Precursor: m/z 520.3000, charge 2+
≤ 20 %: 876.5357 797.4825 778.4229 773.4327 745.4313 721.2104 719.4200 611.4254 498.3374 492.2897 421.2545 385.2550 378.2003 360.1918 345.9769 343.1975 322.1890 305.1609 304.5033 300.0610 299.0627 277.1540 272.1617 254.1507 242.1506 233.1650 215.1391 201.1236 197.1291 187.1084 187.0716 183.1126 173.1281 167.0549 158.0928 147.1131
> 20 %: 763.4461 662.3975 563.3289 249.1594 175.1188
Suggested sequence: YLTVAAVFR - 0.99
Precursor error: -0.7 ppm
Bonds covered: 8 of 8
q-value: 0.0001
Measured neutral mass: 1038.585 Da
Peaks accounted for: y(1)-NH3 (158.09), internal TV-CO (173.13), y(1) (175.12), internal TV-H2O (183.11), internal LT-H2O (197.13), internal TV (201.12), internal LT (215.14), internal VAA (242.15), a(2) (249.16), internal TVA-H2O (254.15), internal TVA (272.16), b(2) (277.15), y(2)-NH3 (305.16), y(2) (322.19), internal TVAA (343.20), b(3)-H2O (360.19), b(3) (378.20), y(3) (421.25), y(4) (492.29), y(5) (563.33), y(6) (662.40), y(7)-H2O (745.43), y(7) (763.45), y(8) (876.54)

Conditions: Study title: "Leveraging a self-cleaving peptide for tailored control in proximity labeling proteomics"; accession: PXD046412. The sample was prepared from Homo sapiens. Sample details: material: cells; extract: streptavidin pull-down of biotinylated proteins. Protein digestion was performed with trypsin. Run on Q Exactive HF. Note that fragments of known charge are reported as if singly charged.